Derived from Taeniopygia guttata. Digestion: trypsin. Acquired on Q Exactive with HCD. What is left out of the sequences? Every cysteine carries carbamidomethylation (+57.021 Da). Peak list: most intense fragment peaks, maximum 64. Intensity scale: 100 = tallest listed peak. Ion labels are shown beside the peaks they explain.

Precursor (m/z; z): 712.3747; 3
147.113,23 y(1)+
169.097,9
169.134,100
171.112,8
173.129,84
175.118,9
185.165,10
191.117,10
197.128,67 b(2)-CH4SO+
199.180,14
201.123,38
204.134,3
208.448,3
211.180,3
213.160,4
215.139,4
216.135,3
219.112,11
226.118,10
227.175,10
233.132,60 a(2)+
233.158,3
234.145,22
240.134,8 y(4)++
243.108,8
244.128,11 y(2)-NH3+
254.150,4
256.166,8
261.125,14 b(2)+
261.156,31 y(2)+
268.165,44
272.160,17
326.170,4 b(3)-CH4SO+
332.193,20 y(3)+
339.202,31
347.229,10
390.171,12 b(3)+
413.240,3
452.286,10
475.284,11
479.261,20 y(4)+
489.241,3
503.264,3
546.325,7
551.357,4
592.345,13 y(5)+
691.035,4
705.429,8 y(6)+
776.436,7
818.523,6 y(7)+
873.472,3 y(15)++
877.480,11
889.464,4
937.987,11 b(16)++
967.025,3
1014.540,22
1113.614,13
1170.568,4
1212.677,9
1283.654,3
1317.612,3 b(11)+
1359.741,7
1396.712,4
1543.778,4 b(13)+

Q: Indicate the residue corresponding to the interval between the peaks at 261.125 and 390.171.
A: That is a gap of 129.046, so it matches glutamine (Q) with deamidation (residue mass 129.043).

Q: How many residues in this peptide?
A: The peptide has 18 residues.

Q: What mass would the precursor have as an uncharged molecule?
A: It is 2134.102 Da, since (m/z − 1.00728) × 3 gives that value.

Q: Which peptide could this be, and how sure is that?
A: {"M(ox)LQ(deam)EDELRDAVLLLFANK": "very strong, 98%"}